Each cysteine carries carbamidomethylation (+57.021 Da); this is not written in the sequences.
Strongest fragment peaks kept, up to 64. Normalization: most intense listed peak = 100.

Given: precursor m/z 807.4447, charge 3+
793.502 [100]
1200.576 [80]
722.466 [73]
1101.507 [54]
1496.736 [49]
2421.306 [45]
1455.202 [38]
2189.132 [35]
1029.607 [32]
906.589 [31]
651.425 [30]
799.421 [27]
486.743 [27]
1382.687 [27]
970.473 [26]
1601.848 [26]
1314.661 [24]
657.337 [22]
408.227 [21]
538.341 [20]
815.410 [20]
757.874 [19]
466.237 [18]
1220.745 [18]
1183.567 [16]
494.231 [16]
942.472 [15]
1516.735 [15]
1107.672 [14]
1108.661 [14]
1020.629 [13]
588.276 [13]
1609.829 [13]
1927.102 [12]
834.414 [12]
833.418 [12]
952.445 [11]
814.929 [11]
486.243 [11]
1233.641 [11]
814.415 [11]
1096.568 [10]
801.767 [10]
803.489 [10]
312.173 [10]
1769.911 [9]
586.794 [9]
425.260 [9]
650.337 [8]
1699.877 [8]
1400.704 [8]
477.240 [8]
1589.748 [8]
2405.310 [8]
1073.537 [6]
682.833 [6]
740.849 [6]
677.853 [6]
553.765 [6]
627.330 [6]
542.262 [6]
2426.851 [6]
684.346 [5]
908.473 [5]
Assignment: EINHPELHMVLSNLAAILIHR
Conf.: 99%
Modified residues: none; Calculated monoisotopic mass: 2419.3158 Da; Precursor error: -1.5 ppm; Explained intensity: 62%; Cleavages seen: 14 of 20; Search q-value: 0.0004; Protein match: Tetratricopeptide repeat protein 19, mitochondrial (Ttc19, Q8CC21); Residues: 301-321; Species: Mus musculus; Observed mass: 2419.312 Da; Stretches of unproven order: E1-H4, P5-L7, H20-R21
Fragment assignments: 312.173 y2, 425.260 y3, 538.341 y4, 651.425 y5, 722.466 y6, 793.502 y7, 906.589 y8, 1020.629 y9, 1107.672 y10, 1220.745 y11, 1927.102 y17, 494.231 b4, 833.418 b7, 970.473 b8, 1101.507 b9, 1200.576 b10, 657.337 b11++, 1400.704 b12, 757.874 b13++, 814.415 b14++, 1769.911 b16, 815.410 b7-H2O, 952.445 b8-H2O, 542.262 b9-H2O++, 1183.567 b10-NH3, 1382.687 b12-H2O, 1496.736 b13-H2O, 1609.829 b14-H2O, 466.237 a4, 942.472 a8, 801.767 precursor-NH3+++, 834.414 b7 iso1

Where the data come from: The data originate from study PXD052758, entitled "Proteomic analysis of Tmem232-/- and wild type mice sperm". organism=Mus musculus. Sample conditions: material: sperm from caudal epididymis; time: 8 weeks old; multiplexed genotypes: Tmem232 knockout and wild type. Digested with trypsin. The instrument used was timsTOF Pro. Processing: isotope clusters collapsed and converted to charge 1; other peaks left as measured.